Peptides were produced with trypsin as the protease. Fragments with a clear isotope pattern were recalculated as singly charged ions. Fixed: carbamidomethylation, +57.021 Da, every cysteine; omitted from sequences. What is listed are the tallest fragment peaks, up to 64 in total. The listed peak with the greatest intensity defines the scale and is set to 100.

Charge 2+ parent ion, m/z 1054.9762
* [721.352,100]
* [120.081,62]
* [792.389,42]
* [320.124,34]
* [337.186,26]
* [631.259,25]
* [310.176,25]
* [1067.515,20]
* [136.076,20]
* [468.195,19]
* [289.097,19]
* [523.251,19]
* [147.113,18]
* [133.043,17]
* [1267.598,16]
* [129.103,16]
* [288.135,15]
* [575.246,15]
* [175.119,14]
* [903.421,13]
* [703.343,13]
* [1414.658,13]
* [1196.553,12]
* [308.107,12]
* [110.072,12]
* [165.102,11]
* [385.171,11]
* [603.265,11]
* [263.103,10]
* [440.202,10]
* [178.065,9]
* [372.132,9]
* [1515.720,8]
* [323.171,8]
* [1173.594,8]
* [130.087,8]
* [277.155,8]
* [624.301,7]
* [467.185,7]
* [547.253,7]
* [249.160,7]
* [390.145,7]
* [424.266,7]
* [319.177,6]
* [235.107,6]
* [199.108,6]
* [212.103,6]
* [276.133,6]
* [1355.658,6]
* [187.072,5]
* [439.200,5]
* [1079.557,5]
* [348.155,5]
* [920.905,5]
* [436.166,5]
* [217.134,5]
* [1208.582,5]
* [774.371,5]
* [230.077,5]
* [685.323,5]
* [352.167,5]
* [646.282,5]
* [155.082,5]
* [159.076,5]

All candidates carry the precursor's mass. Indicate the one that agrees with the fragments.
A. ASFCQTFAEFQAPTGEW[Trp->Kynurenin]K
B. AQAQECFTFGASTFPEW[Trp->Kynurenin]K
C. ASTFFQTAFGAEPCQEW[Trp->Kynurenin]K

Choose A, ASFCQTFAEFQAPTGEW[Trp->Kynurenin]K. The counts of b and y ions that match are 12 for A, 3 for B and 4 for C.

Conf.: 0.90
Annotation: 721.352: y6 | 120.081: Imm-F | 792.389: y7 | 320.124: internal EW[Trp->Kynurenin] | 337.186: y2 | 1067.515: y9 | 289.097: internal CQ | 523.251: y4 | 147.113: y1 | 133.043: Imm-C(cam) | 1267.598: y11 | 129.103: y1-H2O | 288.135: b3-H2O | 575.246: internal PTGEW[Trp->Kynurenin] | 903.421: y8-NH3 | 703.343: y6-H2O | 1414.658: y12 | 1196.553: y10 | 308.107: internal FC | 385.171: internal PTGE | 372.132: internal CQT-H2O | 1515.720: y13 | 130.087: y1-NH3 | 624.301: y5 | 390.145: internal CQT | 319.177: y2-H2O | 235.107: internal SF | 199.108: internal PT | 276.133: internal FQ | 187.072: internal GE | 348.155: internal FAE | 436.166: internal FCQ | 774.371: y7-H2O | 159.076: b2